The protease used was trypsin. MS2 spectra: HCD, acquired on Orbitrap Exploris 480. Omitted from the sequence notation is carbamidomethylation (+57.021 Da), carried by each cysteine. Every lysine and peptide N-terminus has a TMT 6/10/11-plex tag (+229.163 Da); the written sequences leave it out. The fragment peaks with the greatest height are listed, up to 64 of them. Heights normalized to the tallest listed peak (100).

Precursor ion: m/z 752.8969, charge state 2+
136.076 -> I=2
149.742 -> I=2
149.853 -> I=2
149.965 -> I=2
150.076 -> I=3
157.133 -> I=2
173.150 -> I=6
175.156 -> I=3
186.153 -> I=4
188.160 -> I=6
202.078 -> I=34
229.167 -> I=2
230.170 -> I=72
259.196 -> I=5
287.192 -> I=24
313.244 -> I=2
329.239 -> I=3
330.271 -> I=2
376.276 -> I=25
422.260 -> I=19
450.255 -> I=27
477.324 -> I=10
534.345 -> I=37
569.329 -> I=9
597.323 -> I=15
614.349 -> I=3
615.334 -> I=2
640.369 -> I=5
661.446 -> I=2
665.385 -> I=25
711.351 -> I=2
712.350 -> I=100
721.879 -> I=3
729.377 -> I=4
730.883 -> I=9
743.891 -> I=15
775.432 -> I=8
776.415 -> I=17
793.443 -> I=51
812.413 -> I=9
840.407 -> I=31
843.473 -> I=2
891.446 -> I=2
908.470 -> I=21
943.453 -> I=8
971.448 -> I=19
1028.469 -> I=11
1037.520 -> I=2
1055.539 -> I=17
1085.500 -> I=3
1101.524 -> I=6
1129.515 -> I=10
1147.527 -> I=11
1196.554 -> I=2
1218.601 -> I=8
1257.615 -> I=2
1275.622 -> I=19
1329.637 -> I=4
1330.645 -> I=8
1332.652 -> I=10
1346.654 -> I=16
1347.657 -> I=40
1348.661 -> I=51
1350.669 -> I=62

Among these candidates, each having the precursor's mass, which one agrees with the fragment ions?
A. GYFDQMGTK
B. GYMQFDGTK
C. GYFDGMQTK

The answer is A, GYFDQMGTK. b and y ion matches: 16 for A, 10 for B and 12 for C.

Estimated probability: 99%
Peak identities:
| m/z | ion |
|---|---|
| 136.076 | immonium Y |
| 230.170 | whole tag |
| 259.196 | a1 |
| 287.192 | b1 |
| 376.276 | y1 |
| 422.260 | a2 |
| 450.255 | b2 |
| 477.324 | y2 |
| 534.345 | y3 |
| 569.329 | a3 |
| 597.323 | b3 |
| 665.385 | y4 |
| 712.350 | b4 |
| 743.891 | p-H2O^2 |
| 775.432 | y5-H2O |
| 776.415 | y5-NH3 |
| 793.443 | y5 |
| 812.413 | a5 |
| 840.407 | b5 |
| 891.446 | y6-NH3 |
| 908.470 | y6 |
| 943.453 | a6 |
| 971.448 | b6 |
| 1028.469 | b7 |
| 1037.520 | y7-H2O |
| 1055.539 | y7 |
| 1101.524 | a8 |
| 1129.515 | b8 |
| 1218.601 | y8 |